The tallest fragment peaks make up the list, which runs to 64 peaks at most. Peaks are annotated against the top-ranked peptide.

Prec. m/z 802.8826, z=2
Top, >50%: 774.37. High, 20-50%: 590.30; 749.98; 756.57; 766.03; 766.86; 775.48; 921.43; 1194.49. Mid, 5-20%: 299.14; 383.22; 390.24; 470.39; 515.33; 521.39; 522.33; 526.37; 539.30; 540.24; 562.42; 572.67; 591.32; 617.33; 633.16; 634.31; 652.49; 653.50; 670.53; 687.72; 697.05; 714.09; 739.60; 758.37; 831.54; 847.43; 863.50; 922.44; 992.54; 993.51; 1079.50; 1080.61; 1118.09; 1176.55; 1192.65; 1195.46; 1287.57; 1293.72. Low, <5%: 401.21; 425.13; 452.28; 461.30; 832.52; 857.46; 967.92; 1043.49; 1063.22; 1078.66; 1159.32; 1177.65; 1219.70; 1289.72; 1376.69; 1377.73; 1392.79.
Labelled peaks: y3 390.24, y8-H2O^2 452.28, y8^2 461.30, b5 526.37, y5 562.42, y13^2 697.05, y7 774.37, y7 M+1 775.48, b8 831.54, b8 M+1 832.52, y8 921.43, y8 M+1 922.44, y9 992.54, y9 M+1 993.51, b10 1043.49, y10 1079.50, y10 M+1 1080.61, y11-H2O 1176.55, y11-H2O M+1 1177.65, y11 1194.49, y11 M+1 1195.46, y12 1293.72, y13 1392.79
Putative peptide: IVVVDSAM(+15.99)PN(+0.98)GDSQR
Confidence: 98%
Alternatives: -
Mods: oxidation on M8 and deamidation on N10; Elemental formula: C65H109N19O26S; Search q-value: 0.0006; Order not fixed by the main ion series: I1-V2, P9-N10, G11-D12, S13-R15

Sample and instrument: The biological source of the sample is Populus tremula x Populus alba. Sample conditions: strain: INRA 717-1B4; material: leaf; extract: chitin bead affinity pull-down, SDS-PAGE gel slice in-gel tryptic digest. Digested with trypsin. Data acquired on LTQ Orbitrap Velos. MS2 resolution: low (0.5 m/z tolerance).